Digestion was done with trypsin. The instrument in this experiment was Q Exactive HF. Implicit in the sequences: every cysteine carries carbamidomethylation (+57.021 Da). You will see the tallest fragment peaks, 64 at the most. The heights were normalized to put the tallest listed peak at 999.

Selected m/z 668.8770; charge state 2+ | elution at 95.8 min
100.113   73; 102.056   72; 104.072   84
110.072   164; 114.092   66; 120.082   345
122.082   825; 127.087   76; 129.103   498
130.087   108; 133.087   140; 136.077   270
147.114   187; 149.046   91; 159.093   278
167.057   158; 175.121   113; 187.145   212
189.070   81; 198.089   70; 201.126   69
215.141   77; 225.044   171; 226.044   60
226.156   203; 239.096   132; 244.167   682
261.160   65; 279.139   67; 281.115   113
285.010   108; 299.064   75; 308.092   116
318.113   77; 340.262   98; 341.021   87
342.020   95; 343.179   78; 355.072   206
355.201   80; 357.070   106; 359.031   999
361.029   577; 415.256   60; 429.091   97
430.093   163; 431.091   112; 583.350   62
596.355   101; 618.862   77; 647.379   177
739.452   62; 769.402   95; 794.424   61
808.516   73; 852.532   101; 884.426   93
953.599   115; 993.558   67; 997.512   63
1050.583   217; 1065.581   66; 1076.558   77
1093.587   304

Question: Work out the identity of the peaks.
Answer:
  147.114 y1
  244.167 y2
  583.350 y5
  739.452 y6
  852.532 y7
  618.862 y10^2
  198.089 b2
  1093.587 b9
  129.103 y1-H2O
  130.087 y1-NH3
  226.156 y2-H2O
  355.201 y3-H2O
  1076.558 b9-NH3
  102.056 immonium E
  159.093 immonium W

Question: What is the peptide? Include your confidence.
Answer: (+43.01)-GPWTLRPLEPK 0.85

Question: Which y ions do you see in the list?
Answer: y1, y2, y5, y6, y7 and y10.